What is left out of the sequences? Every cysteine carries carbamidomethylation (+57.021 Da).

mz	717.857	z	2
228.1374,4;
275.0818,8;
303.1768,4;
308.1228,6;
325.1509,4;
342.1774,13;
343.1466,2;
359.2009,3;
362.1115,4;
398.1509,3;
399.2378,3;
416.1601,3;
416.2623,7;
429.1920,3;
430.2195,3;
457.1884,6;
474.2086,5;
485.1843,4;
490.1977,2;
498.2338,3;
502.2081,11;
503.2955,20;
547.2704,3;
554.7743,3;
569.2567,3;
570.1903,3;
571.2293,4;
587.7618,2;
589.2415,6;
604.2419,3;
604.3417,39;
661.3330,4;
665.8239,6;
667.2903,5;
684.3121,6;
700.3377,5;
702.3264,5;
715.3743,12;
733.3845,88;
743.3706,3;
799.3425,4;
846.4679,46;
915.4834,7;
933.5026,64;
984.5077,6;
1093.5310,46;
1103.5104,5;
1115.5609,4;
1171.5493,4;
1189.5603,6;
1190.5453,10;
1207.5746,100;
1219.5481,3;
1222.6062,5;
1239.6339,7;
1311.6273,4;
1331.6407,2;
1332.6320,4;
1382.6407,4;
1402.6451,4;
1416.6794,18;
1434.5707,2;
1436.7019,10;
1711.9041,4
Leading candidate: NINCSIETSLQR (more likely than not, 65%); or NINCSIETSIQR (less likely, 35%)
These differ only by I and L, which have the same mass.
Observed mass: 1433.699 Da
Peak labels for the first candidate:
1207.5746 → y10
733.3845 → y6
933.5026 → y8
846.4679 → y7
1093.5310 → y9
604.3417 → y5
503.2955 → y4
342.1774 → b3
715.3743 → y6-18
502.2081 → b4
1190.5453 → y10-17
275.0818 → int(NC)
915.4834 → y8-18
416.2623 → y3
684.3121 → b6-18
1189.5603 → y10-18
589.2415 → b5
702.3264 → b6
571.2293 → b5-18
362.1115 → int(NCS)
485.1843 → b4-17
303.1768 → y2
325.1509 → b3-17
228.1374 → b2
547.2704 → y9(2+)
399.2378 → y3-17
490.1977 → int(CSIE)

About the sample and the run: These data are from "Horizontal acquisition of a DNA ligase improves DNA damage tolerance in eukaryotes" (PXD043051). The sample was obtained from Adineta vaga. The sample: material: whole animal soluble protein extract. The peptides result from digestion with trypsin. Spectra from timsTOF Pro.